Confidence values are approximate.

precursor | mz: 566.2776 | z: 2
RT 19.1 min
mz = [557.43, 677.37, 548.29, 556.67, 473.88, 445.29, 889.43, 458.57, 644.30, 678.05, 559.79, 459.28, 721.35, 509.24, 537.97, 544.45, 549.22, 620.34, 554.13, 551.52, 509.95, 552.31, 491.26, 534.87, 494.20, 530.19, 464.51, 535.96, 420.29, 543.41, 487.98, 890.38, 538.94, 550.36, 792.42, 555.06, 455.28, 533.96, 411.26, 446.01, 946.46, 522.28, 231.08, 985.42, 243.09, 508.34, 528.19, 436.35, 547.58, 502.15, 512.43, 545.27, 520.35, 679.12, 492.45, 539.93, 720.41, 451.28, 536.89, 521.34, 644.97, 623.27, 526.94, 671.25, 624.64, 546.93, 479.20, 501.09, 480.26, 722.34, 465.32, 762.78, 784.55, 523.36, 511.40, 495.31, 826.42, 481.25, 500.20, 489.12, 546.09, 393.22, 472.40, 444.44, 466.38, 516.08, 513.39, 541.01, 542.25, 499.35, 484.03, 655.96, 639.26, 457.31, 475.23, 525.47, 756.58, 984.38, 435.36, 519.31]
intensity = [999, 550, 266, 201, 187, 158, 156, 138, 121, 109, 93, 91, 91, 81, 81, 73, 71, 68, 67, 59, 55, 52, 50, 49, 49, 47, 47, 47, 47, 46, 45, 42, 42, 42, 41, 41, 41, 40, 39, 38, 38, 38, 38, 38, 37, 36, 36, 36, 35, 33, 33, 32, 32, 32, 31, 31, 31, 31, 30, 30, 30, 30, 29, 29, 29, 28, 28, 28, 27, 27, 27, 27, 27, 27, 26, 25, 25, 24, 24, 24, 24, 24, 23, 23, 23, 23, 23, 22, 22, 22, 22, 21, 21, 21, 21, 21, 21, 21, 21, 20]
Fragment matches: [(420.29, "y3+ +C[Carbamidomethyl]LK"), (491.26, "y4+ +A"), (620.34, "y5+ +E"), (721.35, "y6+ +T"), (792.42, "y7+ +A"), (889.43, "y8+ +P"), (445.29, "y8++"), (946.46, "y9+ +G"), (473.88, "y9++"), (509.24, "y10++ +A"), (537.97, "y11++ +G"), (411.26, "b6+"), (985.42, "b11+"), (393.22, "b6-H2O+"), (494.20, "b7-H2O+"), (623.27, "b8-H2O+"), (557.43, "precursor-H2O++"), (722.34, "y6+ isotope"), (890.38, "y8+ isotope")]
Candidate: GGAGPATEAC[Carbamidomethyl]LK (near certain, 99%)
Elemental formula: C46H78N14O17S | Monoisotopic mass: 1130.5390 Da | Bonds covered: 10 of 11 | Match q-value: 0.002 | Order not shown by the fragments: C10-L11

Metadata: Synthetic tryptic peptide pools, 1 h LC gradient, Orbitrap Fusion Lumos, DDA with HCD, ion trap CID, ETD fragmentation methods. Conditions of this sample: run type: standard; material: synthetic tryptic peptide pool. Fragmentation type: CID. MS2 resolution: low (0.5 m/z tolerance). These are synthetic peptides, not a digest.